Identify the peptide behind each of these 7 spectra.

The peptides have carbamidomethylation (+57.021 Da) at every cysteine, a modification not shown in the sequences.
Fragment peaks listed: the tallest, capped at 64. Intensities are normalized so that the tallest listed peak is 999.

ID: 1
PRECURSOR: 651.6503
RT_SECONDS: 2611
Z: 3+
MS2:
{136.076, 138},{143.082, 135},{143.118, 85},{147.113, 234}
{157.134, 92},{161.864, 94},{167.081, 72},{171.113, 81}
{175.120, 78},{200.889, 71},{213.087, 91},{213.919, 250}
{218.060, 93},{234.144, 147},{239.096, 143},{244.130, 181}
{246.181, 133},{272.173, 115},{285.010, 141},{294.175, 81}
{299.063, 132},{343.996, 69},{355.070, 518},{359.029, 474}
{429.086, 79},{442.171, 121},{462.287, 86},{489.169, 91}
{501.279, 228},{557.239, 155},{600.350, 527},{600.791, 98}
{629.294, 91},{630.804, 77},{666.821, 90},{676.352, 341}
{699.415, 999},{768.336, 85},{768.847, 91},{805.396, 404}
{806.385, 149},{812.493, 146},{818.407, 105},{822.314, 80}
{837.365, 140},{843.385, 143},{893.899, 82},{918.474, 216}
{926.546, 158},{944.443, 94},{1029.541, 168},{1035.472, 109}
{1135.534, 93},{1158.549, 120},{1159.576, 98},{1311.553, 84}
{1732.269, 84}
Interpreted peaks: [(147.113, "y1 +K"), (246.181, "y2 +V"), (676.352, "y6"), (805.396, "y7 +E"), (918.474, "y8 +L"), (1135.534, "y10 +GC"), (818.407, "b7"), (1035.472, "b9 +GC")]
Ranking: {"KKMEDSVGCLETAEEVK": "probable"}
Monoisotopic mass: 1951.9231 Da
From protein: Myosin-9 (MYH9, P35579)
Precursor neutral mass: 1951.929 Da
Residues the ladder does not order: K1-V7, G8-C9, T12-E15

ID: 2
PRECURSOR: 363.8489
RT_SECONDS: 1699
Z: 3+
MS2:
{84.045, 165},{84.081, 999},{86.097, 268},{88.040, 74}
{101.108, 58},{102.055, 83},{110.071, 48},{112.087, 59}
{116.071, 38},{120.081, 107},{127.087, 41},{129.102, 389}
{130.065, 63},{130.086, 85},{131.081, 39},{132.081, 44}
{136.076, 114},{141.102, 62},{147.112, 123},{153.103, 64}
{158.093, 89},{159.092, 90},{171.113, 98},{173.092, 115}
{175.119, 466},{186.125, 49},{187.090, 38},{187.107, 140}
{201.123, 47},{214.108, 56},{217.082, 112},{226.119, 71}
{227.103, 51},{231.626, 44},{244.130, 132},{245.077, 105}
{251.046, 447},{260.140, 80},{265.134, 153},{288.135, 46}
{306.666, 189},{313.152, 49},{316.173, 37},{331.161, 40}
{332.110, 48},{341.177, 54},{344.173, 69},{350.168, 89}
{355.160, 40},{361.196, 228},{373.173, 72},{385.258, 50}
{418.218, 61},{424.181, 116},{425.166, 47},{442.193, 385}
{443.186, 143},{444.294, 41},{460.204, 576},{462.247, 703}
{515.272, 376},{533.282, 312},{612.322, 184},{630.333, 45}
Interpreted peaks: [(175.119, "y1 +R"), (361.196, "y2 +W"), (462.247, "y3 +T"), (231.626, "y3²⁺"), (533.282, "y4 +A"), (630.333, "y5 +P"), (244.130, "b2 +KD"), (373.173, "b3 +E"), (187.090, "b3²⁺"), (460.204, "b4 +S"), (158.093, "y1-NH3"), (344.173, "y2-NH3"), (515.272, "y4-H2O"), (612.322, "y5-H2O"), (306.666, "y5-H2O²⁺"), (226.119, "b2-H2O"), (227.103, "b2-NH3"), (355.160, "b3-H2O"), (442.193, "b4-H2O"), (101.108, "a1"), (173.092, "int AT"), (217.082, "int ES"), (245.077, "int DE"), (260.140, "int TW-CO"), (288.135, "int TW"), (332.110, "int DES"), (84.045, "Imm-E-H2O"), (84.081, "Imm-K-NH3"), (88.040, "Imm-D"), (102.055, "Imm-E"), (112.087, "Imm-R-NH3"), (159.092, "Imm-W")]
Ranking: {"KDESPATWR": "confident"}
Monoisotopic mass: 1088.5251 Da
From protein: Protein phosphatase 1 regulatory subunit 12A (PPP1R12A, O14974)
Precursor neutral mass: 1088.525 Da
Residues the ladder does not order: K1-D2

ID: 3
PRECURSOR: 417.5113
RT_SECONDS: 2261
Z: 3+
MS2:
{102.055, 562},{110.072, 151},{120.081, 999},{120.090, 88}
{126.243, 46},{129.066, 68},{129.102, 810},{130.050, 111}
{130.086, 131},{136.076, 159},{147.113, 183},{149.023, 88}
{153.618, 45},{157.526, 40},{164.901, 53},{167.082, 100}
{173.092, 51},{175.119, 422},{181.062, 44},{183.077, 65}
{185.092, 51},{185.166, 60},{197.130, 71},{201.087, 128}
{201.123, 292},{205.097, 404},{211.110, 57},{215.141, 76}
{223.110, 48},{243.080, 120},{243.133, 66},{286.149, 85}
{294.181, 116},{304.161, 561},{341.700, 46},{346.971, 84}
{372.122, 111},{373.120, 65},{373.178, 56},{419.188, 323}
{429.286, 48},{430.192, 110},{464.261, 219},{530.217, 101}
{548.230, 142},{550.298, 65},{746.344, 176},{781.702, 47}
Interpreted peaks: [(175.119, "y1 +R"), (304.161, "y2 +E"), (419.188, "y3 +D"), (548.230, "y4 +E"), (286.149, "y2-H2O"), (530.217, "y4-H2O"), (243.080, "b2-H2O"), (372.122, "b3-H2O"), (102.055, "a1")]
Ranking: {"EMEAELEDER": "probable"}
Monoisotopic mass: 1249.5132 Da
From protein: Myosin-9 (MYH9, P35579)
Precursor neutral mass: 1249.512 Da
Residues the ladder does not order: E1-L6

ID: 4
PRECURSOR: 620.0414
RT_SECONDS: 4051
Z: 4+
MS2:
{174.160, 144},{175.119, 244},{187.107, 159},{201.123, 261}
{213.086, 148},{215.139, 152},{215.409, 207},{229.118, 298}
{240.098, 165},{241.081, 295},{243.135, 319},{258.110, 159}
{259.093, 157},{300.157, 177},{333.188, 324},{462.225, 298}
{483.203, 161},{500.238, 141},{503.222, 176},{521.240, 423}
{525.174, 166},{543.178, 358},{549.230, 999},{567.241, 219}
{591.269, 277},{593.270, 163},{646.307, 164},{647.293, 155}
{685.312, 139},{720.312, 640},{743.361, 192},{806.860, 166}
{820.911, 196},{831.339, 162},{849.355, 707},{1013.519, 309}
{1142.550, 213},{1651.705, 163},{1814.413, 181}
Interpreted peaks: [(175.119, "y1 +R"), (333.188, "y3 +SA"), (462.225, "y4 +E"), (591.269, "y5 +E"), (720.312, "y6 +E"), (849.355, "y7 +E"), (646.307, "b5"), (831.339, "y7-H2O"), (500.238, "b8-NH3²⁺"), (685.312, "b11-H2O²⁺")]
Ranking: {"KM[Oxidation]QQNIQELEEQLEEEESAR": "probable"}
Monoisotopic mass: 2476.1388 Da
From protein: Myosin-9 (MYH9, P35579)
Precursor neutral mass: 2476.136 Da
Residues the ladder does not order: K1-N5, I6-L13, S18-A19

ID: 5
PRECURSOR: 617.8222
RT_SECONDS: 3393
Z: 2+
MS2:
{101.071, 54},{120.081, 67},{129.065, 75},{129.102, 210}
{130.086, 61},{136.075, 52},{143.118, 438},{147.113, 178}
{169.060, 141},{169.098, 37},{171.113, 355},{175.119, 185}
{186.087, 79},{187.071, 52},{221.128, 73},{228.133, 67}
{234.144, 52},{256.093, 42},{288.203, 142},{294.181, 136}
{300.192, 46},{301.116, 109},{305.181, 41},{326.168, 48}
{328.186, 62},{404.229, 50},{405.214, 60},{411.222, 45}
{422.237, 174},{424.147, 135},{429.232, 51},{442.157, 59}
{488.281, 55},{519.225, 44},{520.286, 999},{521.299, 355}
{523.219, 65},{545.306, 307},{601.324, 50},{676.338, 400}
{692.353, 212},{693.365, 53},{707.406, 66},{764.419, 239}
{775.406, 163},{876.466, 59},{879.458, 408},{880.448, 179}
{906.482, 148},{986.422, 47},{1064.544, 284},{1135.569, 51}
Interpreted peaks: [(147.113, "y1 +K"), (294.181, "y2 +F"), (422.237, "y3 +Q"), (521.299, "y4 +V"), (707.406, "y6 +SV"), (764.419, "y7 +G"), (879.458, "y8 +D"), (1064.544, "y10 +GQ"), (1135.569, "y11 +A"), (171.113, "b2 +VA"), (228.133, "b3 +G"), (129.102, "y1-H2O"), (130.086, "y1-NH3"), (404.229, "y3-H2O"), (405.214, "y3-NH3"), (143.118, "a2"), (301.116, "int GQD"), (101.071, "Imm-Q"), (120.081, "Imm-F")]
Ranking: {"VAGQDGSVVQFK": "confident"}
Monoisotopic mass: 1233.6354 Da
Precursor neutral mass: 1233.630 Da
Residues the ladder does not order: S7-V8

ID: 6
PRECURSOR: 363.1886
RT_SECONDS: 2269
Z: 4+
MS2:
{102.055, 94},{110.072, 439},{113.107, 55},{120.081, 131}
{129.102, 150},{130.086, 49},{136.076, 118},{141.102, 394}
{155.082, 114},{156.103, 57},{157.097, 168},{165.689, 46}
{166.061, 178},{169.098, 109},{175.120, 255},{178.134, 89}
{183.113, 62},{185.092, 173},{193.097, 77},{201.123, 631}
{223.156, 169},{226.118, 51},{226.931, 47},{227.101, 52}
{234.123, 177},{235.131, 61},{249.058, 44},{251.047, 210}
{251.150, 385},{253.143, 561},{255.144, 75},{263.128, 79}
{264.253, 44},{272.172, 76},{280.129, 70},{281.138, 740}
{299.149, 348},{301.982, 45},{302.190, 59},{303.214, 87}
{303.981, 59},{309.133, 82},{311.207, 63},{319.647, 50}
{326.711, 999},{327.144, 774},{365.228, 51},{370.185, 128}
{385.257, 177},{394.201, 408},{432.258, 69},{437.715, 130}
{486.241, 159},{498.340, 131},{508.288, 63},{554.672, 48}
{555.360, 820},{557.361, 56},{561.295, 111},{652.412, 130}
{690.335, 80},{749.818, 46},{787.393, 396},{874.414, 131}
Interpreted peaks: [(175.120, "y1 +R"), (303.214, "y2 +K"), (432.258, "y3 +E"), (561.295, "y4 +E"), (690.335, "y5 +E"), (787.393, "y6 +P"), (394.201, "y6²⁺"), (874.414, "y7 +S"), (437.715, "y7²⁺"), (486.241, "y8²⁺ +P"), (370.185, "y9³⁺ +H"), (201.123, "a2"), (102.055, "Imm-E"), (110.072, "Imm-H")]
Ranking: {"DLLHPSPEEEKR": "confident"}
Monoisotopic mass: 1448.7260 Da
From protein: Small ribosomal subunit protein eS27 (RPS27, P42677)
Precursor neutral mass: 1448.725 Da
Residues the ladder does not order: D1-L3

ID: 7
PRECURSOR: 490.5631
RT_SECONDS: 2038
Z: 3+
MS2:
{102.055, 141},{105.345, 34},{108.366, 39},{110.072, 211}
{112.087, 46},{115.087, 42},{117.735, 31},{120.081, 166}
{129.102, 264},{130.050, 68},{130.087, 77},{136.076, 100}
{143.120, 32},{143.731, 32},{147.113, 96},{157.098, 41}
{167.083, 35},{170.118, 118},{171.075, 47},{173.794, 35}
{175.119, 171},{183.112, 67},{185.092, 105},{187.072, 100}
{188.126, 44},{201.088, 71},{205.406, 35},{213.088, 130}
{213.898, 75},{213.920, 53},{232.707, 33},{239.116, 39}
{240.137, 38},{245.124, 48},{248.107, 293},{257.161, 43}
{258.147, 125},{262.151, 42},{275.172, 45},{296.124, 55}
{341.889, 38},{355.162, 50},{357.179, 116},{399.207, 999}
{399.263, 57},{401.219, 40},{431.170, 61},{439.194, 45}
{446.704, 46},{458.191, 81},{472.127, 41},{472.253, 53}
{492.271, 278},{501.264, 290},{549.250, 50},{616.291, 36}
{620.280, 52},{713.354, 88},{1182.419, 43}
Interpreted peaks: [(147.113, "y1 +K"), (275.172, "y2 +Q"), (501.264, "y4 +PE"), (616.291, "y5 +D"), (713.354, "y6 +P"), (357.179, "y6²⁺"), (458.191, "b4"), (129.102, "y1-H2O"), (130.087, "y1-NH3"), (257.161, "y2-H2O"), (258.147, "y2-NH3"), (102.055, "Imm-E")]
Ranking: {"QEAELGEPDPEQK": "confident"}
Monoisotopic mass: 1468.6682 Da
From protein: Myosin phosphatase Rho-interacting protein (MPRIP, Q6WCQ1)
Precursor neutral mass: 1468.667 Da
Residues the ladder does not order: Q1-E4, L5-E7, P10-E11

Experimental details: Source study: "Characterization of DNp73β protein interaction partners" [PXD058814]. Species sampled: Homo sapiens. Enzymatic digestion was performed using trypsin. MS/MS on Q Exactive HF, fragmentation by HCD.